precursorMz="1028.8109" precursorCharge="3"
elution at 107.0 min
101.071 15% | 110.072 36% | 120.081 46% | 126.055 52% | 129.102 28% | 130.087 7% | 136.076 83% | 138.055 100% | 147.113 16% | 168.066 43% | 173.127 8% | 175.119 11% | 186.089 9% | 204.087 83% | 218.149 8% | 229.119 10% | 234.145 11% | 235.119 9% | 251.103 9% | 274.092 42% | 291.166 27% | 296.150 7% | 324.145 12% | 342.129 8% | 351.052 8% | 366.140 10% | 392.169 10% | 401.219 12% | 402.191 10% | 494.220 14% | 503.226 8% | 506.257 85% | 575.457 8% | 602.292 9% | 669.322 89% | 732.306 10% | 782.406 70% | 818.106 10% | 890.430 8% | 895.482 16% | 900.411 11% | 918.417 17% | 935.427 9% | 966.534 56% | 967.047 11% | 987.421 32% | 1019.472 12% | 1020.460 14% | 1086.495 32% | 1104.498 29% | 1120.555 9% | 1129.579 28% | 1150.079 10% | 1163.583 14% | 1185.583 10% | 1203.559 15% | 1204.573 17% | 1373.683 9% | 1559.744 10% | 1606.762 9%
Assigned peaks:
147.113 y(1)
234.145 y(2)
291.166 y(3)
506.257 y(5)
669.322 y(6)
782.406 y(7)
895.482 y(8)
966.534 y(9)
1129.579 y(10)
324.145 b(2)
732.306 b(6)
918.417 b(8)
503.226 b(9) 2+
1104.498 b(10)
1203.559 b(11)
602.292 b(11) 2+
129.102 y(1)-H2O
130.087 y(1)-NH3
401.219 y(4)-H2O
402.191 y(4)-NH3
900.411 b(8)-H2O
987.421 b(9)-H2O
494.220 b(9)-H2O 2+
1086.495 b(10)-H2O
1185.583 b(11)-H2O
296.150 a(2)
186.089 internal QG
229.119 internal VE
251.103 internal YS
101.071 immonium Q
110.072 immonium H
136.076 immonium Y
1204.573 b(11) M+1
Best candidate: HWGSTYSVSVVETDYDQYALLYSQGSK selected as M+1 (confidence 0.55) or HWGSTYSVSVVETDYDQ(deam)YALLYSQGSK (confidence 0.35)
A deamidated peptide is hard to tell from a heavier isotope of the unmodified one.
Protein match: Prostaglandin-H2 D-isomerase (PTGDS, P41222)
Species: Homo sapiens
Measured neutral mass: 3083.411 Da (M+1 peak)

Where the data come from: Material from Homo sapiens was analysed. Label-free quantitative proteomics of cerebrospinal fluid from patients with neuronopathic (type 3) Gaucher disease compared with age-matched controls, to find markers of brain pathology. Each subject's CSF was injected in technical triplicate. Experimental condition: material: cerebrospinal fluid; method: label-free nanoLC-MS/MS, Q Exactive DDA Top12. Which fragmentation method? HCD.